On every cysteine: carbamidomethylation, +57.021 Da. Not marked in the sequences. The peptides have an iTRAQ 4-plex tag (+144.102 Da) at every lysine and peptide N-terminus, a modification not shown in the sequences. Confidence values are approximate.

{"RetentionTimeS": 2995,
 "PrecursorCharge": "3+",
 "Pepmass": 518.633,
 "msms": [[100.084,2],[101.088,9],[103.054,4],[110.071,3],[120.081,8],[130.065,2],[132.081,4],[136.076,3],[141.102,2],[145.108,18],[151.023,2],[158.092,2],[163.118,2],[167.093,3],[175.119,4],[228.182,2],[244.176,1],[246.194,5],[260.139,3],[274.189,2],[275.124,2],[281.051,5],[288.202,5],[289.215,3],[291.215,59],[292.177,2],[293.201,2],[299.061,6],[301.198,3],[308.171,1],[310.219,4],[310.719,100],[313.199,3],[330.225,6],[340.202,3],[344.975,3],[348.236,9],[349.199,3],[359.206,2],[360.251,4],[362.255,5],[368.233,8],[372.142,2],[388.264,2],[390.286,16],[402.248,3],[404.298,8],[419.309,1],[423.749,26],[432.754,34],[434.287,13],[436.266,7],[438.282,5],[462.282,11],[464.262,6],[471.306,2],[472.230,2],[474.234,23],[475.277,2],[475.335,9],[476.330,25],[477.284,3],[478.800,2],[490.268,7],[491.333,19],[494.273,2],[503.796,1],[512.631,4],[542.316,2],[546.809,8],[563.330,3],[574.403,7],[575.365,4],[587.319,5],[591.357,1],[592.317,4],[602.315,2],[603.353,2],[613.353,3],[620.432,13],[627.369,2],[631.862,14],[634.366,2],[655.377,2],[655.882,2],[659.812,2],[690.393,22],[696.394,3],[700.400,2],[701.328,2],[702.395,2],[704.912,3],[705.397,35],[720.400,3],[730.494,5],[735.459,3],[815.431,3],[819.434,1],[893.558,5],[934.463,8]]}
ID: FGLLDEDGKK, probability 0.99
Mods: only the fixed ones | Elemental formula: C62[13C]9H116N15[15N]3O20 | Calculated monoisotopic mass: 1552.8826 Da | Order taken from the database: G8-K9
Interpreted peaks:
m/z 310.719: y3++
m/z 291.215: y1+
m/z 432.754: y5++
m/z 423.749: y5-H2O++
m/z 690.393: b5+
m/z 145.108: whole tag
m/z 631.862: y9++
m/z 434.287: a3+
m/z 620.432: y3+
m/z 462.282: b3+
m/z 368.233: y4++
m/z 934.463: b7+
m/z 120.081: Imm-F
m/z 546.809: y7++
m/z 490.268: y6++
m/z 330.225: internal-GK
m/z 575.365: b4+
m/z 512.631: parent-H2O+++
m/z 349.199: b2+
m/z 735.459: y4+
m/z 292.177: b1+
m/z 274.189: y1-NH3+
m/z 603.353: y8++
m/z 819.434: b6+

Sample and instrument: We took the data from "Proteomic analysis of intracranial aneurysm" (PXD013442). The material is from Homo sapiens. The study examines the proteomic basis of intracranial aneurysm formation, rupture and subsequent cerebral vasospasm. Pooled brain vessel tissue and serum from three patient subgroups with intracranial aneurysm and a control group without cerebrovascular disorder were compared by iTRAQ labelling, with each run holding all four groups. The peptides result from digestion with trypsin. Acquisition details: instrument LTQ Orbitrap, fragmentation HCD.